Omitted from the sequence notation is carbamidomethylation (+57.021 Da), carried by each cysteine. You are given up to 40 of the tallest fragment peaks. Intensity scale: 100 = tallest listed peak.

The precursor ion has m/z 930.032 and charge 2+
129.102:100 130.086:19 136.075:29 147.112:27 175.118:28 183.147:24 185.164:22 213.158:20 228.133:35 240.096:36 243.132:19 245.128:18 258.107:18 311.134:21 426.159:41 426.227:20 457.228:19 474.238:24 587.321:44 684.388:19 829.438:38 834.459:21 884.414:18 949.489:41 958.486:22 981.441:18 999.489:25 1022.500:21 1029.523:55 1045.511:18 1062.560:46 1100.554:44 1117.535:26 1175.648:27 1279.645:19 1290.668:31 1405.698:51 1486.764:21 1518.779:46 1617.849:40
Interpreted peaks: 129.10 is y1-H2O, 130.09 is y1-NH3, 147.11 is y1, 684.39 is b6, 834.46 is y8, 949.49 is y9, 1062.56 is y10, 1175.65 is y11, 1290.67 is y12, 1405.70 is y13, 1486.76 is b14, 1518.78 is y14, 1617.85 is y15
Ranked matches:
  KIVLDDLIDEGFGALIK (secure, 99%)
PTMs: none; Molecular formula: C86H143N19O26; Explained intensity: 40%; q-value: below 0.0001; Residues the ladder does not order: K1-I2, E10-A14

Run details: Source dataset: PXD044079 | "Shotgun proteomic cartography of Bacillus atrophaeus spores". Sample from Bacillus atrophaeus ATCC 9372. Experimental condition: strain: ATCC 9372; material: spores; extract: SDS-PAGE single band, trypsin digest. For digestion, trypsin was used. Measured on Q Exactive HF.